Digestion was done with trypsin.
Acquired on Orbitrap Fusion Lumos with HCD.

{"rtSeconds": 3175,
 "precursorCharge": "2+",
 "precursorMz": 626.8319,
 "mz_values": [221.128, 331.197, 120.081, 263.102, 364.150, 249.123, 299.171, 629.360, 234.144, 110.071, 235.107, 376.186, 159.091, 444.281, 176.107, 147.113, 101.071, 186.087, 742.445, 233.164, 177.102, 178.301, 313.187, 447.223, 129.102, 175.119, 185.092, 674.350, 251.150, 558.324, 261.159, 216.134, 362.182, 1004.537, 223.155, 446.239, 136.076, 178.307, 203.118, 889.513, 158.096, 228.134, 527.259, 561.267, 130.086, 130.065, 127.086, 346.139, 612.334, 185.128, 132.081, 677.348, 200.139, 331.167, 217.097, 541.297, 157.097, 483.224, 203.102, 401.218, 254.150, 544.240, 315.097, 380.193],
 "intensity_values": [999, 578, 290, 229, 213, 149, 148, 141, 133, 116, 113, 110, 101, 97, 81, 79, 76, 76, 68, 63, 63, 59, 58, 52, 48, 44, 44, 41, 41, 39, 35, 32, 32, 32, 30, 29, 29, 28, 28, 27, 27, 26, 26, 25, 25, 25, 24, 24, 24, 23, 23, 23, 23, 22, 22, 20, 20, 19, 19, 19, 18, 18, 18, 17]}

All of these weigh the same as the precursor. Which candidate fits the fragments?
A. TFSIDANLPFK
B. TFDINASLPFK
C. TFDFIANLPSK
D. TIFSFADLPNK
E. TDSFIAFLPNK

Best fit: C

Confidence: very strong
Annotation: Imm-F at 120.081, y1-H2O at 129.102, y1-NH3 at 130.086, y1 at 147.113, internal PS-CO at 157.097, internal PS at 185.092, internal IA at 185.128, internal AN at 186.087, internal NL-CO at 200.139, y2-H2O at 216.134, a2 at 221.128, internal NL at 228.134, internal FI-CO at 233.164, y2 at 234.144, internal FD-CO at 235.107, b2 at 249.123, internal FI at 261.159, internal FD at 263.102, internal IAN at 299.171, y3-H2O at 313.187, y3 at 331.197, b3-H2O at 346.139, b3 at 364.150, internal DFI at 376.186, y4 at 444.281, internal FIAN at 446.239, internal DFIA at 447.223, y5-NH3 at 541.297, y5 at 558.324, y6-NH3 at 612.334, y6 at 629.360, y7 at 742.445, y8 at 889.513, y9 at 1004.537